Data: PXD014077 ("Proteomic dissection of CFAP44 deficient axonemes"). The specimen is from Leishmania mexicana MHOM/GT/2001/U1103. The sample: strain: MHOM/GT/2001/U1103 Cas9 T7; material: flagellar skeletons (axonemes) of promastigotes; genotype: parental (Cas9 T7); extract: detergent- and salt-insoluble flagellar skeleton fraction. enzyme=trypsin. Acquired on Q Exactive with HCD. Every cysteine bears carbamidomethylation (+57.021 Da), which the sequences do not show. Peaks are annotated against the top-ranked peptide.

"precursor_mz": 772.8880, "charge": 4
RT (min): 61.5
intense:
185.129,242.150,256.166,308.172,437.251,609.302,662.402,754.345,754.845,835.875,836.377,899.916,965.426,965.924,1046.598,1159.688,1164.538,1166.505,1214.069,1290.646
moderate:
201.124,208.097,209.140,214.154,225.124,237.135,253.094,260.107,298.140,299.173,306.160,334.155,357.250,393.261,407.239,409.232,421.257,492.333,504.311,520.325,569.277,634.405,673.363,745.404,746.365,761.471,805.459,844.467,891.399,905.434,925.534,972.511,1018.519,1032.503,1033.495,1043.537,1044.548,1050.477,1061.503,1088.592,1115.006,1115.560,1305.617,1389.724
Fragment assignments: y(3) = 437.251; y(5) = 609.302; y(6) = 746.365; y(9) = 1166.505; y(12) 2+ = 754.345; y(13) 2+ = 835.875; y(14) 2+ = 899.916; y(15) 2+ = 965.426; y(17) 2+ = 1050.477; y(18) 2+ = 1115.006; y(19) 2+ = 1164.538; y(20) 2+ = 1214.069; b(2) = 242.150; b(6) = 662.402; b(7) = 761.471; b(10) = 1046.598; b(11) = 1159.688; y(7)-H2O = 891.399; b(2)-NH3 = 225.124; a(2) = 214.154; a(6) = 634.405; internal-HV-CO = 209.140; internal-HV = 237.135; internal-MQ = 260.107; internal-QLG = 299.173; internal-GLH = 308.172; internal-GLHV = 407.239; internal-LGLH = 421.257; y(12) 2+ M+1 = 754.845; y(13) 2+ M+1 = 836.377; y(15) 2+ M+1 = 965.924
Match: LQLGLHVVEGIMQYGQRPCYHGDYVR
Reliability: 99%
Runners-up: none
Mods: only the fixed ones; Theoretical neutral mass: 3087.5171 Da; Matched intensity: 58%; Cleavages seen: 14 of 25; Protein match: MORN repeat-containing protein (LMXM_03_0970, E9AJY1); Position in protein: 159-184; Species: Leishmania mexicana; Neutral mass: 3087.523 Da
Probably mixed in: LAAAQTATSLVSDYGVQHFPLK (3+), giving b(2) = 185.129; b(3) = 256.166; y(3) = 357.250; y(9) = 1088.592; y(11) = 1290.646; y(12) = 1389.724